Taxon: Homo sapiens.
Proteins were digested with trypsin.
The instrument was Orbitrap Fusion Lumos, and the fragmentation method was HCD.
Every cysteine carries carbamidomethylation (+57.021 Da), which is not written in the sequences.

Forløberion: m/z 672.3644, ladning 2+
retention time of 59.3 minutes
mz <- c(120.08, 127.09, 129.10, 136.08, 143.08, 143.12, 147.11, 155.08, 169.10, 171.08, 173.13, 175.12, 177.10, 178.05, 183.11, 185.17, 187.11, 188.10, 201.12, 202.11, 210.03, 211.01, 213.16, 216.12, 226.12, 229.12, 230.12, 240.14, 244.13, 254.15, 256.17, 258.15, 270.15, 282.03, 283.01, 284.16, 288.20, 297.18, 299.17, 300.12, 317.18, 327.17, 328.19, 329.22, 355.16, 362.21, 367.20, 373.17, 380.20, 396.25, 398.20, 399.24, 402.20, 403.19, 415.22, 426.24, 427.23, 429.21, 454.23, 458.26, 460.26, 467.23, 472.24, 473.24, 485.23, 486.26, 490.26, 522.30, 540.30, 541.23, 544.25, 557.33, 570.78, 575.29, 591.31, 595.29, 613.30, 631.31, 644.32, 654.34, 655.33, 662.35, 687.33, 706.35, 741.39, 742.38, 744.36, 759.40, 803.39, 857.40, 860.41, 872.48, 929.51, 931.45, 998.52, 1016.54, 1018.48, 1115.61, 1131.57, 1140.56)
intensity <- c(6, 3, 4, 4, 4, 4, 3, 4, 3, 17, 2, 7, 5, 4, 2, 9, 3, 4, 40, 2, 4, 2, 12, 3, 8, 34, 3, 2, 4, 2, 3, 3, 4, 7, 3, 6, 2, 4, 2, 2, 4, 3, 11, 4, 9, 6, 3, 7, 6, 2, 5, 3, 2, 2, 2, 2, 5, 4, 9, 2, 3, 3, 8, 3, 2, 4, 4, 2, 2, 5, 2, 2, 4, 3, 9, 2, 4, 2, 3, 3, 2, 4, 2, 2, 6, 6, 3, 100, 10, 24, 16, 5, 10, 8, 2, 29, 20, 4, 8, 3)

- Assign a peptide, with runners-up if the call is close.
  DLVSGIPATQSQK
ID confidence: 99%

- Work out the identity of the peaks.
  y1-H2O	129.10
y1	147.11
int(PA)	169.10
int(LV-CO)	185.17
int(VS)	187.11
a2	201.12
int(LV)	213.16
int(VSG-H2O)	226.12
b2	229.12
int(VSG)	244.13
y2-NH3	258.15
int(PAT)	270.15
b3	328.19
y3	362.21
y7++	380.20
int(PATQ)	398.20
b4	415.22
b5-H2O	454.23
b5	472.24
y4-NH3	473.24
y4	490.26
y5	591.31
int(PATQSQ)	613.30
y6	662.35
y7-H2O	741.39
y7-NH3	742.38
y7	759.40
y8	872.48
y9	929.51
y10	1016.54
y11	1115.61

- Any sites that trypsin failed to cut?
  None were missed.

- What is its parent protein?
  Laminin subunit beta-3 (LAMB3, Q13751), residues 195 to 207.

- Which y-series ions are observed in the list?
  y1, y3, y4, y5, y6, y7, y8, y9, y10 and y11.

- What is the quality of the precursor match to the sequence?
  Theory gives m/z 672.3619; the error is then +3.7 ppm.